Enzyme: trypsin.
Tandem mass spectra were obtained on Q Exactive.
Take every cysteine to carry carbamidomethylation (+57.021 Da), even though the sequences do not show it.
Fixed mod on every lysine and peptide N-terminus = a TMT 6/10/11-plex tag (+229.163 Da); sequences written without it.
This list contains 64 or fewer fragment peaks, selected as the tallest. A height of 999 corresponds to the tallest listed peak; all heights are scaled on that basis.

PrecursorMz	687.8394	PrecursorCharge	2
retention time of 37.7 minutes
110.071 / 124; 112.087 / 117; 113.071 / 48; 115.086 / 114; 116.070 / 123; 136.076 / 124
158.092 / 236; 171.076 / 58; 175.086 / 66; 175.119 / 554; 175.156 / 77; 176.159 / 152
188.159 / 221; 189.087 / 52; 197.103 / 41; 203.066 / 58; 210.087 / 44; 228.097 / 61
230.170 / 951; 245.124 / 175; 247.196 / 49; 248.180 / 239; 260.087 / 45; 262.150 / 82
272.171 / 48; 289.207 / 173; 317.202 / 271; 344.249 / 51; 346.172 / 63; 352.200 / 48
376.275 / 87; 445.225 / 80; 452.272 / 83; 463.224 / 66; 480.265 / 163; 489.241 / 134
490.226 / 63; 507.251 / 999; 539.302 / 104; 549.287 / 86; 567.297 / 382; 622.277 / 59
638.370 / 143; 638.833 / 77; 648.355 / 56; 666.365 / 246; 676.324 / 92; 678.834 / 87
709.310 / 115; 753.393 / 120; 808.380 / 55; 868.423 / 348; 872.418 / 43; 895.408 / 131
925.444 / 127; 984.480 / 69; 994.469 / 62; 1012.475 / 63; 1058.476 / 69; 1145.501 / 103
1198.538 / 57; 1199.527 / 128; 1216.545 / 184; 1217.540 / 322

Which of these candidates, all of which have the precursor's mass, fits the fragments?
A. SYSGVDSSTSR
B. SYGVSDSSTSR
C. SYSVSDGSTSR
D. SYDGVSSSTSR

Answer: C
How many b and y ions does each candidate match? 10 for A, 8 for B, 16 for C and 8 for D.

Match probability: 99%
Annotated peaks: immonium R-NH3 at 112.087 | immonium Y at 136.076 | y1-NH3 at 158.092 | internal ST-H2O at 171.076 | y1 at 175.119 | internal ST at 189.087 | internal SD at 203.066 | cleaved tag at 230.170 | y2-NH3 at 245.124 | internal SDG at 260.087 | y2 at 262.150 | a1 at 289.207 | b1 at 317.202 | y3-NH3 at 346.172 | a2 at 452.272 | b2 at 480.265 | y5-H2O at 489.241 | y5-NH3 at 490.226 | y5 at 507.251 | a3 at 539.302 | b3-H2O at 549.287 | b3 at 567.297 | y6 at 622.277 | a4 at 638.370 | b4-H2O at 648.355 | b4 at 666.365 | precursor-H2O^2 at 678.834 | y7 at 709.310 | b5 at 753.393 | y8 at 808.380 | b6 at 868.423 | y9 at 895.408 | b7 at 925.444 | a8 at 984.480 | b8-H2O at 994.469 | b8 at 1012.475 | y10 at 1058.476